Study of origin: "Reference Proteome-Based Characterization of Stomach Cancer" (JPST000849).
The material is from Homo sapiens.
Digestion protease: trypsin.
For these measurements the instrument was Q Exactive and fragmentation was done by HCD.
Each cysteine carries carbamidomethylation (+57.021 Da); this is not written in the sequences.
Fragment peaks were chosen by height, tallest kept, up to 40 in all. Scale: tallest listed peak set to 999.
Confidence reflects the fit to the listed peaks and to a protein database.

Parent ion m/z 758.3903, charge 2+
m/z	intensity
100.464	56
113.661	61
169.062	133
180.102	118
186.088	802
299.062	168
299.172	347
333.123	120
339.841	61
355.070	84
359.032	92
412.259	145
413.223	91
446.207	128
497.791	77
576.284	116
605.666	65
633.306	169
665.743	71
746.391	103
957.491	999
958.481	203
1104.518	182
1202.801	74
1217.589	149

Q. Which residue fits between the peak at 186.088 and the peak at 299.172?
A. The gap amounts to 113.084; the matching residue is leucine or isoleucine (L/I) at residue mass 113.084.

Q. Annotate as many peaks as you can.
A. b2-NH3 = 169.062 | b2 = 186.088 | b3 = 299.172 | b4 = 412.259 | y4 = 413.223 | y5 = 576.284 | y6 = 633.306 | y7 = 746.391 | y9 = 957.491 | y10 = 1104.518 | y11 = 1217.589

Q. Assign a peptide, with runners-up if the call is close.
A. GQILM[+15.9949]PNIGYGSNK[+8.0142] (confidence 99%)

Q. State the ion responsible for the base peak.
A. The ion y9 accounts for m/z 957.491: the last 9 residues (PNIGYGSNK), charge 1+.

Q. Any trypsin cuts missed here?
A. None present.